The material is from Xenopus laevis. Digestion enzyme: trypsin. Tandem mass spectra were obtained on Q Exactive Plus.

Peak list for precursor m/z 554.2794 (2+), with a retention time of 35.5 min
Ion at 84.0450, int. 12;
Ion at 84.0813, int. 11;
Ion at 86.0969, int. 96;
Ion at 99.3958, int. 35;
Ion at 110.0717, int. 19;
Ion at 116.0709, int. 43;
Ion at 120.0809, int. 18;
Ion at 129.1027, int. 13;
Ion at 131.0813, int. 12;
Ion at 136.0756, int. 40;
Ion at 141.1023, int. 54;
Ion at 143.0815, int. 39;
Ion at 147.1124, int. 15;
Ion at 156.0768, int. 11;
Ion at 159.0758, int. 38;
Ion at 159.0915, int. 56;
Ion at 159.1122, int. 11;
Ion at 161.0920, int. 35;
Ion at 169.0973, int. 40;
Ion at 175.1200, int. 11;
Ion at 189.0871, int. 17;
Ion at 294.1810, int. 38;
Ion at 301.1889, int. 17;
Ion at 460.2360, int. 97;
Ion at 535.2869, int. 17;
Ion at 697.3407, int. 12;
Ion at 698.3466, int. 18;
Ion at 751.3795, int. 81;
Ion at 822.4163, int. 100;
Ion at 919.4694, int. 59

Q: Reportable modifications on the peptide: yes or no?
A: The answer is no.

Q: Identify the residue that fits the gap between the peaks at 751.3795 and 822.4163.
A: The difference is 71.0368, which corresponds to alanine (A), residue mass 71.0371.

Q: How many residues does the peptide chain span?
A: The peptide is 11 residues long.

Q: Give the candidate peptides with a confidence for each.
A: {"STPACISFGPK": "very strong, 99%"}

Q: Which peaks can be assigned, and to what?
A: 147.1124: y1; 301.1889: y3; 535.2869: y5; 751.3795: y7; 822.4163: y8; 919.4694: y9; 460.2360: y9++; 189.0871: b2; 129.1027: y1-H2O; 161.0920: a2; 141.1023: internal PA-CO; 169.0973: internal PA; 84.0813: imm K-NH3; 86.0969: imm L/I; 120.0809: imm F